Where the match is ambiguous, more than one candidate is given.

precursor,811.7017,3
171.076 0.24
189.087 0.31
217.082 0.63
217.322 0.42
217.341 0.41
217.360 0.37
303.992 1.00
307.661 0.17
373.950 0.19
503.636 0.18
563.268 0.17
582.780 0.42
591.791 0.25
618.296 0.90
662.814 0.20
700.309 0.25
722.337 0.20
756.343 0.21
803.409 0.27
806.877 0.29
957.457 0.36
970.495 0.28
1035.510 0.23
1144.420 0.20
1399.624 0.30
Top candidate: TDESSSTLTIYNANVDHAGM[Oxidation]YK
Match probability: 60%
Other contenders: something else, probability 40%
Observed mass: 2432.083 Da
Peak identities:
217.082 → b2
957.457 → y17^2
189.087 → a2
806.877 → y14^2
756.343 → y13^2
722.337 → y6

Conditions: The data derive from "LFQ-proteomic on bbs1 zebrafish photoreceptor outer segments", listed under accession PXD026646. This sample is of Danio rerio origin. Recorded for this sample: material: photoreceptor outer segments (retina); genotype: bbs1 knockout; time: adult, 5 months; extract: sucrose gradient enriched outer segments. Digestion was done with trypsin. Fragmentation by HCD; spectra measured on Q Exactive HF.